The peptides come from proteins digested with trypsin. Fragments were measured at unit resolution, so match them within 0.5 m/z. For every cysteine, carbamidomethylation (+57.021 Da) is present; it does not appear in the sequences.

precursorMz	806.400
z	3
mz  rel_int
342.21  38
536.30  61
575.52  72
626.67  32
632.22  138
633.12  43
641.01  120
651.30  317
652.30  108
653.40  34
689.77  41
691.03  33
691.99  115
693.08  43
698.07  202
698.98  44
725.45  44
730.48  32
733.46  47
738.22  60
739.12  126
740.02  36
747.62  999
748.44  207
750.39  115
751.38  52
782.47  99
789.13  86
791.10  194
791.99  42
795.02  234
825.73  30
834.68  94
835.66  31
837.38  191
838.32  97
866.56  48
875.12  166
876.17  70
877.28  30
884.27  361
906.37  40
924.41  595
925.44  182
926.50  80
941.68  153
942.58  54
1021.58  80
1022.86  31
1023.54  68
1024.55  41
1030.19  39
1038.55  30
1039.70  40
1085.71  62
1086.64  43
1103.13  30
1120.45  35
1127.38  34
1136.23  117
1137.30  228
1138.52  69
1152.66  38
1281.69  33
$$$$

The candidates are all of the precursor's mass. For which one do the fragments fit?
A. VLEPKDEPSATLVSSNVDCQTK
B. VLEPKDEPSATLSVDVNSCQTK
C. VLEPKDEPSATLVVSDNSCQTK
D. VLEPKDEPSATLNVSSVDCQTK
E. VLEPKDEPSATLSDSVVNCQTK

Final answer: D, VLEPKDEPSATLNVSSVDCQTK. Matches (b and y ions) = 16 for A, 13 for B, 12 for C, 20 for D and 13 for E.

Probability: 99%
Peak labels:
536.30 → y4
651.30 → y5
750.39 → y6
837.38 → y7
924.41 → y8
1023.54 → y9
1103.13 → y20^2
342.21 → b3
641.01 → b12^2
698.07 → b13^2
747.62 → b14^2
791.10 → b15^2
834.68 → b16^2
884.27 → b17^2
941.68 → b18^2
1021.58 → b19^2
1085.71 → b20^2
1136.23 → b21^2
906.37 → y8-H2O
795.02 → y15-H2O^2
875.12 → b17-H2O^2
652.30 → y5 iso1
751.38 → y6 iso1
838.32 → y7 iso1
925.44 → y8 iso1
1024.55 → y9 iso1